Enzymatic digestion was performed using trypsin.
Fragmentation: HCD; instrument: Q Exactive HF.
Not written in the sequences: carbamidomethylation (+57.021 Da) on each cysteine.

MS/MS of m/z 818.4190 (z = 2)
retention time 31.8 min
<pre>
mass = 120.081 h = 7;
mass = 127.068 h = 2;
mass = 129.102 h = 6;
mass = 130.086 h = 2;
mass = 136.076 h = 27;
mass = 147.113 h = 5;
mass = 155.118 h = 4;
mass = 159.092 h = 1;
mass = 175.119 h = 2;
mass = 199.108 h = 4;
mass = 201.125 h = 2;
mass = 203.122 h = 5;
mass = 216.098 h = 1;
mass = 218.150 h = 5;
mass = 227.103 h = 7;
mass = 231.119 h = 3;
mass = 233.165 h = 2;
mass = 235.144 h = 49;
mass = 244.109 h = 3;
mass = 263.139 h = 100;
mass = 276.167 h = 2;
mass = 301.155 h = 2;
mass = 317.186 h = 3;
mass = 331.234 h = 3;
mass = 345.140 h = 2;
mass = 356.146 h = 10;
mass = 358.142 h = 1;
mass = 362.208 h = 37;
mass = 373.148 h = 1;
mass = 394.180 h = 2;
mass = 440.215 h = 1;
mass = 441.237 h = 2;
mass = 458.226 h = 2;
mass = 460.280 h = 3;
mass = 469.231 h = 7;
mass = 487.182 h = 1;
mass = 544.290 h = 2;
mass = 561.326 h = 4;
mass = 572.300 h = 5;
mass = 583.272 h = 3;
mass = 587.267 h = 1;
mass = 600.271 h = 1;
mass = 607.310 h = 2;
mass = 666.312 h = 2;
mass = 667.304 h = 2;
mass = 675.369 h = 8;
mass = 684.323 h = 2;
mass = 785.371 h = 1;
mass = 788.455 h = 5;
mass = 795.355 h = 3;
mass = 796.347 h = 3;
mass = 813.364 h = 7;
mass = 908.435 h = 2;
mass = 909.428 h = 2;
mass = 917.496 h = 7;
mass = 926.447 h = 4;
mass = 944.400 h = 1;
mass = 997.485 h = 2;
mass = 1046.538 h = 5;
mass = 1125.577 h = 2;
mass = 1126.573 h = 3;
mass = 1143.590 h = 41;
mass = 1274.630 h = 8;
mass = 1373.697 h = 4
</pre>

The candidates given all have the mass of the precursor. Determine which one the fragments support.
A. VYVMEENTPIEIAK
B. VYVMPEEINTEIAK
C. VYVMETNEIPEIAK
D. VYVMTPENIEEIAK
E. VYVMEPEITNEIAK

(B)
A count of matched b and y ions gives 10 for A, 15 for B, 10 for C, 10 for D and 13 for E.

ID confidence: high
Assignments:
129.10 y1-H2O
130.09 y1-NH3
136.08 imm(Y)
147.11 y1
199.11 internal PE-CO
201.13 y2-NH3
203.12 internal VM-CO
216.10 internal NT
218.15 y2
227.10 internal PE
231.12 internal VM
235.14 a2
263.14 b2
331.23 y3
345.14 internal NTE
356.15 internal PEE
358.14 internal MPE
362.21 b3
394.18 internal YVM
458.23 internal EINT
460.28 y4
469.23 internal PEEI
561.33 y5
572.30 y10^2
583.27 internal PEEIN
675.37 y6
684.32 internal PEEINT
788.46 y7
917.50 y8
1046.54 y9
1125.58 y10-H2O
1126.57 y10-NH3
1143.59 y10
1274.63 y11
1373.70 y12